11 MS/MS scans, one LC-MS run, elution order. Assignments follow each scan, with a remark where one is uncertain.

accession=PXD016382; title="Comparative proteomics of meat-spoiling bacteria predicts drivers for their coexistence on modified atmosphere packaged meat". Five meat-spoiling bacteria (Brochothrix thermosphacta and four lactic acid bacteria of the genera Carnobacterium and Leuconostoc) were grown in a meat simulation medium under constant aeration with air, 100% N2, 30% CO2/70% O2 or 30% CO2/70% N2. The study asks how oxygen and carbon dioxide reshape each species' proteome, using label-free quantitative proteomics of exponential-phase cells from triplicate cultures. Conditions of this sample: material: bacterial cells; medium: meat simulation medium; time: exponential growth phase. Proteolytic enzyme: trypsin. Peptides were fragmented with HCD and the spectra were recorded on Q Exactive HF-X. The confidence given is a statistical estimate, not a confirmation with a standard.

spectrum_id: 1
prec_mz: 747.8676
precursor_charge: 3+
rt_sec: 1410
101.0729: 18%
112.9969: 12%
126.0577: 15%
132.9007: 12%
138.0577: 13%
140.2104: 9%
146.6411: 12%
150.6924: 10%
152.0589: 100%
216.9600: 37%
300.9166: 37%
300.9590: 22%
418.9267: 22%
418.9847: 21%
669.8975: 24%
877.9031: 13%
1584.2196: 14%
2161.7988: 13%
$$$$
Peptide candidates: unknown

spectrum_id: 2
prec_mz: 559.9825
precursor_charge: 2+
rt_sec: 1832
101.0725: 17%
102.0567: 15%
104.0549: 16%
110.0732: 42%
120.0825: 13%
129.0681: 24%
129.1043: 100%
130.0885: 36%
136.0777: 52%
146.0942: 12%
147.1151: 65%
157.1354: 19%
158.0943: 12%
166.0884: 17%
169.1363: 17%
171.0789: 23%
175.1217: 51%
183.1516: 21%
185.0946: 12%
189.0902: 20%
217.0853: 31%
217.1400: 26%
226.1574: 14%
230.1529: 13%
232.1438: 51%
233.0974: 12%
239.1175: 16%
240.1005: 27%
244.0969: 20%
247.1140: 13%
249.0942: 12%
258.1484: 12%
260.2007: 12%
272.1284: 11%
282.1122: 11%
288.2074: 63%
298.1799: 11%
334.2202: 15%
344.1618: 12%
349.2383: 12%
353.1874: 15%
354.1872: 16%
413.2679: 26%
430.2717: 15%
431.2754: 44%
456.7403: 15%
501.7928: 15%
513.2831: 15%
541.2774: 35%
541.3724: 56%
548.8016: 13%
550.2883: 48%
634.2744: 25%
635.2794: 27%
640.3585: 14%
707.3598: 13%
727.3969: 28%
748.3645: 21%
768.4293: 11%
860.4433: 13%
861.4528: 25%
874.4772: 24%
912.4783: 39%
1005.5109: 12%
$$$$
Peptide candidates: none found

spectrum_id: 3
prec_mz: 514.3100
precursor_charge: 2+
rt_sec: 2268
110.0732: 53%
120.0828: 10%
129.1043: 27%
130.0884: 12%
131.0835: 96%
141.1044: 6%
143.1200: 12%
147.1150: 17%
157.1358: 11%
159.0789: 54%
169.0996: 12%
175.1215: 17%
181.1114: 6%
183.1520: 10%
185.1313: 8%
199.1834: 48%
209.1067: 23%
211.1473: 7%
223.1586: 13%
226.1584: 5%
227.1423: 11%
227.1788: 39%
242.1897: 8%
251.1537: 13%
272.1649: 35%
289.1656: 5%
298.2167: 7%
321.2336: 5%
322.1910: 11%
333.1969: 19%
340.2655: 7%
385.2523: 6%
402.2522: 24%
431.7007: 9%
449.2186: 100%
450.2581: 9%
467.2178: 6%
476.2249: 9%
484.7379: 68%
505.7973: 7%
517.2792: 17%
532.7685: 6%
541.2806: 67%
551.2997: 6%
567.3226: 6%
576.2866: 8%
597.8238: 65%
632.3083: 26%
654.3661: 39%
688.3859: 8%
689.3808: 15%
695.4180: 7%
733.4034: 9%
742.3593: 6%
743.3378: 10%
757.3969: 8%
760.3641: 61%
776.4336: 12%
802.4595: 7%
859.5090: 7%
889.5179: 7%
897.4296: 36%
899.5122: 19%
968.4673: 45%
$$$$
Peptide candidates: no reliable match

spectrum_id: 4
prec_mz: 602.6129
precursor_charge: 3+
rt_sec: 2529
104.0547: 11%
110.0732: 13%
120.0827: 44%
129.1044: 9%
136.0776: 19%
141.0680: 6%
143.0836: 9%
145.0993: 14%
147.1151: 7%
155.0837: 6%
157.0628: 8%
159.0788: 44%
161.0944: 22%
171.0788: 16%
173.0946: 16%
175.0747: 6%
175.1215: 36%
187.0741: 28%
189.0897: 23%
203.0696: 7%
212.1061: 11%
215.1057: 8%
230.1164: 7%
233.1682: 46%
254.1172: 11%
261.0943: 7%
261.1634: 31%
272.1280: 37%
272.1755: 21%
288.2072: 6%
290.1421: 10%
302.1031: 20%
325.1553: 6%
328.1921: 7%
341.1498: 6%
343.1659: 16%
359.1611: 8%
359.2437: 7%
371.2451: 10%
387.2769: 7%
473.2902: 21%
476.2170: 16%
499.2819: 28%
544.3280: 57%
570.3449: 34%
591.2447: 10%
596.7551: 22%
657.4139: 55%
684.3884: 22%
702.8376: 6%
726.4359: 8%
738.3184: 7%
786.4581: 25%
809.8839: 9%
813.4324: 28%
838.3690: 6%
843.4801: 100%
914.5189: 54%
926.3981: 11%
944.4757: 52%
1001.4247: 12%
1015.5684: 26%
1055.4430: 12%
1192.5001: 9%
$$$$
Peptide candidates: unassigned

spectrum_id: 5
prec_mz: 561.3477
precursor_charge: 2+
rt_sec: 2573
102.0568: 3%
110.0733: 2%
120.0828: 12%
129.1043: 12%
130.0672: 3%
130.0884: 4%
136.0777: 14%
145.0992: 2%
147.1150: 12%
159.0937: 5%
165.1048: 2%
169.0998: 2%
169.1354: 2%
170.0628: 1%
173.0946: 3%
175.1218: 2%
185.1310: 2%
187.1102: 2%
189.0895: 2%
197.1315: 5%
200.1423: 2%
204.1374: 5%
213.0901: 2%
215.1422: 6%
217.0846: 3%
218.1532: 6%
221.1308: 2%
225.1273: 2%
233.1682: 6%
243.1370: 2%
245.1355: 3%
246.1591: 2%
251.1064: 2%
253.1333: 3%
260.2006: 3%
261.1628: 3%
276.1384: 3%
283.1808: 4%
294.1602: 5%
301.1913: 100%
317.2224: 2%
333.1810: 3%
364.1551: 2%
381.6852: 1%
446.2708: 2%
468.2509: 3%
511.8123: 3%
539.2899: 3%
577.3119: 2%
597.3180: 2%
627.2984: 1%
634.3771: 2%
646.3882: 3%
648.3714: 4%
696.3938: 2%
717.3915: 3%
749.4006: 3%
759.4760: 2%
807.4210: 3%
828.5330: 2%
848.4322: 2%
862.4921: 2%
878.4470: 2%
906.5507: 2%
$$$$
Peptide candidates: none found

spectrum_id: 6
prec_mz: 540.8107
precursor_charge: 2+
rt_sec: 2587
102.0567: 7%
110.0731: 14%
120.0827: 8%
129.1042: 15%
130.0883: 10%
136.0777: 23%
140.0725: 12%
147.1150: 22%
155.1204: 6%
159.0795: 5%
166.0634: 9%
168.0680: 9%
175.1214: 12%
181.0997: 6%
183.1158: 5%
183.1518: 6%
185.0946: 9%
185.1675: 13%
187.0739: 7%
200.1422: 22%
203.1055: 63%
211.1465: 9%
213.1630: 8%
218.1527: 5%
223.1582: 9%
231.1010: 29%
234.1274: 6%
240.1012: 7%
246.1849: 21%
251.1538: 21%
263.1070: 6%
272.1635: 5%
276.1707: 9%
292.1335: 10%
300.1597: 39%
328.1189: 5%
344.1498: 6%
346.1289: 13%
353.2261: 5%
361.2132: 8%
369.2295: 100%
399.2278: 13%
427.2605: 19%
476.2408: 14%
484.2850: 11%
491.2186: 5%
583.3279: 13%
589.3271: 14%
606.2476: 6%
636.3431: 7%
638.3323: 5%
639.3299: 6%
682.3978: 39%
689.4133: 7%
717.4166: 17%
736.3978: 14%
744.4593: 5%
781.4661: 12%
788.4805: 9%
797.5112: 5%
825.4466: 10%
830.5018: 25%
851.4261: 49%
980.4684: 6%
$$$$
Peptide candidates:
1. ADLVVVDPPR (confidence 85%)
Elemental formula: C48H81N13O15; Order not fixed by the main ion series: A1-D2, V6-D7
Fragment ions:
175.12,y1
369.23,y3
583.33,y5
682.40,y6
781.47,y7
187.07,b2
300.16,b3
399.23,b4
159.08,a2
272.16,a3
427.26,DLVV internal

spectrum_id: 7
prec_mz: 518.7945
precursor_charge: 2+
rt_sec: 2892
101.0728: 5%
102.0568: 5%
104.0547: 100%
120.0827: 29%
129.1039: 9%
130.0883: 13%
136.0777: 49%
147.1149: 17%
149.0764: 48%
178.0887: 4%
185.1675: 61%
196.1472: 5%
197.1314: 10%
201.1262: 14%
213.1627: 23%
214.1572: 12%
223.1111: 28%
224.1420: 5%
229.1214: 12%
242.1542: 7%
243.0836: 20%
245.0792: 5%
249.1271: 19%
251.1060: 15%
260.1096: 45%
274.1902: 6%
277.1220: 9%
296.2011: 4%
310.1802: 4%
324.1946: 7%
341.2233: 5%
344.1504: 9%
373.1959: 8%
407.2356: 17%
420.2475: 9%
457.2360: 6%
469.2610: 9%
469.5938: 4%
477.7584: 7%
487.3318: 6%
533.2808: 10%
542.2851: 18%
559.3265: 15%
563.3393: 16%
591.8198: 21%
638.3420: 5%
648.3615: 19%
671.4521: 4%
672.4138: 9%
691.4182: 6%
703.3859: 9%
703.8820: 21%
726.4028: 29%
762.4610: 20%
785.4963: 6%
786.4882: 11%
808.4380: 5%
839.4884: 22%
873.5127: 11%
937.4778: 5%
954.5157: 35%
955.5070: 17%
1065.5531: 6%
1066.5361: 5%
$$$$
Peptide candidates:
1. YSDALNLIK (confidence 85%)
Elemental formula: C47H77N11O15; Order not fixed by the main ion series: A4-L5, N6-I8
Fragment ions:
147.11,y1
487.33,y4
671.45,y6
786.49,y7
873.51,y8
251.11,b2
129.10,y1-18
130.09,y1-17
223.11,a2
136.08,immonium Y

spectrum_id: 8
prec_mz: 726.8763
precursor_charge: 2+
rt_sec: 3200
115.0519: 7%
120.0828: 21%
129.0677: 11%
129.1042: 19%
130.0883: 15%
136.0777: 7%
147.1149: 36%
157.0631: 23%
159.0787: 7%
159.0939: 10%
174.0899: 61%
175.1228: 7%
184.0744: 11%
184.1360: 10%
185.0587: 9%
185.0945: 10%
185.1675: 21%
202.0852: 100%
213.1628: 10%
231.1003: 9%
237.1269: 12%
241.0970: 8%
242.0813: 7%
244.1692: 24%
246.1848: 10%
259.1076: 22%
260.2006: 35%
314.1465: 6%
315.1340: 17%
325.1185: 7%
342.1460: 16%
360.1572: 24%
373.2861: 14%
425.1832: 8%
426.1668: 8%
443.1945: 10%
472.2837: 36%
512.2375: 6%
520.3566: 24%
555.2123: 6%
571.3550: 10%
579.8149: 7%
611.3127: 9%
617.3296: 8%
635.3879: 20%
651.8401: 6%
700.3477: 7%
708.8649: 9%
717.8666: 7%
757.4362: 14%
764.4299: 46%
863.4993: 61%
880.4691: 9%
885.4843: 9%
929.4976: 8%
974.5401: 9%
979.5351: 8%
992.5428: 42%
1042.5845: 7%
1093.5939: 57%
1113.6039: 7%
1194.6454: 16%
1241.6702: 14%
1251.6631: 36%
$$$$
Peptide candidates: unknown

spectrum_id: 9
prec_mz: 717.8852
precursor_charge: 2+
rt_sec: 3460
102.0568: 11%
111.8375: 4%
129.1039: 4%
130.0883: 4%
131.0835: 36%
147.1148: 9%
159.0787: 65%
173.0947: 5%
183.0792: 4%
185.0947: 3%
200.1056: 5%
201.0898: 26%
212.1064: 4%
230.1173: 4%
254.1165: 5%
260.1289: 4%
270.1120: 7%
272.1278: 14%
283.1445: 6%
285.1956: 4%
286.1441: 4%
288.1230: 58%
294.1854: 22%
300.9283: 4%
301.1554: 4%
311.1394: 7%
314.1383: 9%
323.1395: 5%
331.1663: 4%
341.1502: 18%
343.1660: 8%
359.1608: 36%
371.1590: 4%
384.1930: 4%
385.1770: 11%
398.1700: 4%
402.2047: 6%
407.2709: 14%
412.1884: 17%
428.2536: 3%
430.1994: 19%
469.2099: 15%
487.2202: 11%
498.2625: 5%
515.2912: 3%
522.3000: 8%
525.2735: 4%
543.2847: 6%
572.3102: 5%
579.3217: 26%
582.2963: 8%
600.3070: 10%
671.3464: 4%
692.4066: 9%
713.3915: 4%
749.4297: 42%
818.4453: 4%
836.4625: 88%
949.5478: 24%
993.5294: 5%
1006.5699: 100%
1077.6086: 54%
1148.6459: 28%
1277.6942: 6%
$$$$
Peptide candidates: no reliable match

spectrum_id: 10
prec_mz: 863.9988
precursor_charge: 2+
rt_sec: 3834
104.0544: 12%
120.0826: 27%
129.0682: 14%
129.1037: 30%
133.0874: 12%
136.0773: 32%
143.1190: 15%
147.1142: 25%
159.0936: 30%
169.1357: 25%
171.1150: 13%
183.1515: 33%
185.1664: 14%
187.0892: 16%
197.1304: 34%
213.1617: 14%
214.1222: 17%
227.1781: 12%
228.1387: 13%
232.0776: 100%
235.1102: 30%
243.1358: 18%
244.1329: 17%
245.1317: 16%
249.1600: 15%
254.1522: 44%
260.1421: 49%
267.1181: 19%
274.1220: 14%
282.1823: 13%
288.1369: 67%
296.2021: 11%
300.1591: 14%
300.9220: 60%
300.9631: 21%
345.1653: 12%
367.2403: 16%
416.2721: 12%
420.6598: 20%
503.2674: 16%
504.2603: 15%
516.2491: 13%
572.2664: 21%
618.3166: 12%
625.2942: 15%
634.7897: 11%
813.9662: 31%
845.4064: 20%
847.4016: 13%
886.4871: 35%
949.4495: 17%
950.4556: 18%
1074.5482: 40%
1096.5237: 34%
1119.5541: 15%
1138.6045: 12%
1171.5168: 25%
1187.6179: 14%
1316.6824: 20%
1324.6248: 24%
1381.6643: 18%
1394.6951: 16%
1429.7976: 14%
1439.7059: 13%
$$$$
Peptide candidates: unidentified

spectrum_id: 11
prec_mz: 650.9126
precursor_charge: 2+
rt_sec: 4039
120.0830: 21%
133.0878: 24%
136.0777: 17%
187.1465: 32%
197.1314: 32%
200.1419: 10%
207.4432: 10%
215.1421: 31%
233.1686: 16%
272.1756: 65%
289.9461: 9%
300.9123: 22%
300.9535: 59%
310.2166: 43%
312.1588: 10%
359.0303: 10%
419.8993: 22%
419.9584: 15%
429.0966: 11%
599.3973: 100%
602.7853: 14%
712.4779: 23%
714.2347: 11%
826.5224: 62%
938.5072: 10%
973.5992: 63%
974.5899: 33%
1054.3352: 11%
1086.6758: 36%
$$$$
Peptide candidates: no confident match